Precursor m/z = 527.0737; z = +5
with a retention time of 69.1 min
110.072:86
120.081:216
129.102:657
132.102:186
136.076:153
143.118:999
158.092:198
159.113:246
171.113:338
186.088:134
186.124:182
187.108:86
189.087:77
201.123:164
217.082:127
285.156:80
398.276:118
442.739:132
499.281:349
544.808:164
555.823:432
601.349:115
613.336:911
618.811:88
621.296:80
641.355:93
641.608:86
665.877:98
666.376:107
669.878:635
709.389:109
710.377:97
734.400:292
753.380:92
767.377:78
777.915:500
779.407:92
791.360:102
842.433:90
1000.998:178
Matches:
* AVNAFKTDTESELDLISRLSREH	almost certain, 99%
Modifications: none | Theoretical neutral mass: 2630.3300 Da | Backbone bonds with an ion: 11 of 22 | Organism: Homo sapiens | Residues whose order the peaks leave open: A1-V2, A4-K6, T7-T9, S17-H23
Fragment assignments:
mz,ion
442.739,y7^2+
499.281,y8^2+
555.823,y9^2+
613.336,y10^2+
669.878,y11^2+
734.400,y12^2+
777.915,y13^2+
842.433,y14^2+
1000.998,y17^2+
171.113,b2
285.156,b3
143.118,a2
158.092,internal NA-CO
186.088,internal NA
189.087,internal TD-CO
201.123,internal IS
217.082,internal TD
110.072,H immonium
120.081,F immonium

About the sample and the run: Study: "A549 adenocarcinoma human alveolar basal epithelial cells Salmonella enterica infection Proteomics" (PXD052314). Organisms in this study: Escherichia coli and Homo sapiens. Experimental condition: strain: A549; material: cells. The peptides were analyzed without enzymatic digestion. These are HCD spectra acquired on Orbitrap Exploris 480.